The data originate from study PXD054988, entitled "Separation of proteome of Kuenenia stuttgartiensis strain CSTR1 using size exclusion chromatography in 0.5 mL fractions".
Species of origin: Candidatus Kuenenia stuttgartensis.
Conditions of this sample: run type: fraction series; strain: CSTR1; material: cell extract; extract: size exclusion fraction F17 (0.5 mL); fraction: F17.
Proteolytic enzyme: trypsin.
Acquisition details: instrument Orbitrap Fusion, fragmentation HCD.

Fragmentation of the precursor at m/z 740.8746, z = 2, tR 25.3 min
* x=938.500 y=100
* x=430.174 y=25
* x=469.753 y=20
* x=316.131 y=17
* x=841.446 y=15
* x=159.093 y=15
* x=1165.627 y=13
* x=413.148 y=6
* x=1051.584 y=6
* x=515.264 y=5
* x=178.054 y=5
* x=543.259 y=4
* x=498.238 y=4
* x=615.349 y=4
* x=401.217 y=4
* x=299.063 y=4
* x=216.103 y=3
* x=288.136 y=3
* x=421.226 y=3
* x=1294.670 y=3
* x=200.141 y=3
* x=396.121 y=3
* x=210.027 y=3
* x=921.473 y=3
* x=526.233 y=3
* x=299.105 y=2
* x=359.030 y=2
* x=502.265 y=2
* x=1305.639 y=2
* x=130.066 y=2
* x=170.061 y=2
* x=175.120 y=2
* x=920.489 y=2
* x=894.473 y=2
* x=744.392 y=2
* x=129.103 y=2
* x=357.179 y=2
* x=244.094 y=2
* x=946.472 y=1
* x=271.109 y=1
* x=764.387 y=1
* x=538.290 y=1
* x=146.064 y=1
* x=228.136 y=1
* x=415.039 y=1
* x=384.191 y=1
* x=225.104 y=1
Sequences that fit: {"WENLPPELTPER": 0.99}
PTMs: none
Mass error: -0.8 ppm
Matched intensity: 86%
Cleavages seen: 10 of 11
Protein match: 3-isopropylmalate dehydrogenase (leuB, Q1Q7G3)
Species: Kuenenia stuttgartiensis
Neutral mass: 1479.735 Da
Stretches of unproven order: P10-E11
Explained peaks:
* 159.093 = imm. W
* 175.120 = y1
* 200.141 = int(NL-CO)
* 228.136 = int(NL)
* 244.094 = int(EN)
* 288.136 = a2
* 316.131 = b2
* 357.179 = int(ENL)
* 384.191 = y3-NH3
* 401.217 = y3
* 413.148 = b3-NH3
* 421.226 = y7²⁺
* 430.174 = b3
* 469.753 = y8²⁺
* 502.265 = y4
* 515.264 = a4
* 526.233 = b4-NH3
* 538.290 = int(PPELT)
* 543.259 = b4
* 615.349 = y5
* 744.392 = y6
* 841.446 = y7
* 920.489 = y8-H2O
* 921.473 = y8-NH3
* 938.500 = y8
* 1051.584 = y9
* 1165.627 = y10
* 1294.670 = y11